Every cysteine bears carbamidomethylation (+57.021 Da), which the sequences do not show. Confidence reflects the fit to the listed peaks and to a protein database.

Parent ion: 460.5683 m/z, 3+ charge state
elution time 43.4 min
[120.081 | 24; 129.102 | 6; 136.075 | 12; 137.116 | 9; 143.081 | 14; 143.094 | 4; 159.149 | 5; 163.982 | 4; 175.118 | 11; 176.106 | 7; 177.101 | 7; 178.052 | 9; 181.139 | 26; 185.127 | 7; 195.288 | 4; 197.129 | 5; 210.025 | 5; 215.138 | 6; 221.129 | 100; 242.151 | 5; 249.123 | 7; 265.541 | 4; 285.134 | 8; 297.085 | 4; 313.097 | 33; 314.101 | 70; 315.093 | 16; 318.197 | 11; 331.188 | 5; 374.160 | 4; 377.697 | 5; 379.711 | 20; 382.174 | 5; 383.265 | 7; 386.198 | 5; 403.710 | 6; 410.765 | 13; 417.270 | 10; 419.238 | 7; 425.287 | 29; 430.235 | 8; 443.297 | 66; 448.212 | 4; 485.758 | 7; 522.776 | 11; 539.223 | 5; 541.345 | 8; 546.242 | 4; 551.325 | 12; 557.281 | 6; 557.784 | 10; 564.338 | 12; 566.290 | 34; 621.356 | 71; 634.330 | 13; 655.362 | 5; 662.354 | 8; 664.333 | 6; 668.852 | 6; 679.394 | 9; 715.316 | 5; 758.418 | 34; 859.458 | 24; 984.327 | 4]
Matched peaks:
y1 181.139
y2 318.197
y3 417.270
y4 564.338
y5 621.356
y6 758.418
y6++ 379.711
y7 859.458
y7++ 430.235
y9++ 522.776
y10++ 566.290
b2 249.123
y10-H2O++ 557.281
y10-NH3++ 557.784
a2 221.129
immonium F 120.081
Match: TFSGQTHGFVHR(+6.02)
Est. probability: 0.99
Not ruled out: -
Mods: a heavy SILAC label on R12 | Elemental formula: C55[13C]6H88N20O17 | Calculated mass: 1378.6838 Da | Bonds covered: 9 of 11 | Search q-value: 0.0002 | Source protein: Carboxymethylenebutenolidase homolog (CMBL, Q96DG6) | Protein positions: 206-217 | Order not fixed by the main ion series: T1-F2, G4-Q5

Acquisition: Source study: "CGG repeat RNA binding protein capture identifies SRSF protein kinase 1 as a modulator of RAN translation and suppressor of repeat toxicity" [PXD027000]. The origin of the sample is Homo sapiens. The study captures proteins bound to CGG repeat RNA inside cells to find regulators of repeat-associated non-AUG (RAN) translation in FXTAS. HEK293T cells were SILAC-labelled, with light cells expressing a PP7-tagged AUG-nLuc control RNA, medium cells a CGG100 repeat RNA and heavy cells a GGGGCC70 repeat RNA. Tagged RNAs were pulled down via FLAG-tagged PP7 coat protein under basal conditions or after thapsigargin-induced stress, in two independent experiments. Recorded for this sample: strain: HEK293T; material: cells; extract: FLAG pull-down of PP7-tagged RNA. Enzyme used for proteolysis: trypsin. MS instrument: Orbitrap Fusion | fragmentation: HCD.